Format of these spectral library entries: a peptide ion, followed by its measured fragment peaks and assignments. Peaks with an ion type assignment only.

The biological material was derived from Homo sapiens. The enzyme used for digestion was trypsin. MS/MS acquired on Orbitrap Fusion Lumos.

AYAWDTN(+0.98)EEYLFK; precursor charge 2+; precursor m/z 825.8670
207.112 100 a2
136.075 83 imm Y
235.107 82 b2
159.091 64 imm W
1044.489 54 y8
1159.510 52 y9
1345.608 31 y10
306.145 29 b3
294.180 28 y2
230.128 26 int. AW-CO
943.447 25 y7
1141.505 21 y9-H2O
147.112 20 y1
570.326 18 y4
258.123 16 int. AW
1416.640 15 y11
699.376 14 y5
407.263 13 y3
Reliability: very likely, 95%

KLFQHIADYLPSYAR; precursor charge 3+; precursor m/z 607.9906
593.303 100 y5
477.262 21 b8++
297.154 20 y5++
1055.512 19 y9
654.369 17 b5
1116.579 13 b9
869.441 12 y7
953.515 12 b8
496.253 10 y4
175.118 10 y1
706.386 8 y6
251.149 8 int. HI
984.478 8 y8
558.794 7 b9++
576.278 7 y5-NH3
327.689 6 b5++
575.292 5 y5-H2O
413.192 5 int. FQH
409.215 4 y3
1229.655 4 b10
223.155 4 int. HI-CO
637.348 4 b5-NH3
379.206 4 int. QHI
419.751 4 b7++
185.091 3 int. PS
Reliability: near certain, 99%